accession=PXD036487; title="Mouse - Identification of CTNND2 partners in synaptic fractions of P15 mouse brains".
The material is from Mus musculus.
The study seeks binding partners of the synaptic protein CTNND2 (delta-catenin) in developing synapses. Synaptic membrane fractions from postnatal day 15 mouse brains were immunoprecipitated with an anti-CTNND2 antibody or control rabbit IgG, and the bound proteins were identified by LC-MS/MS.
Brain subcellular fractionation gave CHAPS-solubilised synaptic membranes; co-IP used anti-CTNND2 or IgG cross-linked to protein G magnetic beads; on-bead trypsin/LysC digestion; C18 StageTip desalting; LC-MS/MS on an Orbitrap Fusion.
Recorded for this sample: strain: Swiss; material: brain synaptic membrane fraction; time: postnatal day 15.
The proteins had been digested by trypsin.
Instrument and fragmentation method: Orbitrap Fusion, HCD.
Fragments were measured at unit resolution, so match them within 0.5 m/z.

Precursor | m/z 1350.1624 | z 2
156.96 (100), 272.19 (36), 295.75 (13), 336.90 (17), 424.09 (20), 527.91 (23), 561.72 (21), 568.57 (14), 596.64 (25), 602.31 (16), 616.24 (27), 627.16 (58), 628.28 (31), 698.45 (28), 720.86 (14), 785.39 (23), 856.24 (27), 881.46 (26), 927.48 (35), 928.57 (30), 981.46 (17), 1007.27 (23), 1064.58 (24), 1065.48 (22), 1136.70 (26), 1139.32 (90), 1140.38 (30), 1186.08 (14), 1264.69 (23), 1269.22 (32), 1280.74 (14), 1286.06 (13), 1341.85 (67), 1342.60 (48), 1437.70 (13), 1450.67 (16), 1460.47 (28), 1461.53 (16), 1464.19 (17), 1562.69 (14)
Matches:
#1 (-17.03)-QPSQPTTSQSLGQLQAHAASAPGSNPR (probable, 90%)
Modifications: cyclisation to pyroglutamate on the N-terminus; Molecular formula: C112H179N37O41; Calculated mass: 2698.3059 Da; Error: +1.6 ppm; Intensity explained: 27%; Bonds covered: 9 of 26
Fragment assignments: 272.19 [y2+], 424.09 [b4+], 627.16 [y6+], 628.28 [y6+ 13C], 698.45 [y7+], 785.39 [y8+], 856.24 [y9+], 881.46 [y18++], 927.48 [y10+], 1064.58 [y11+]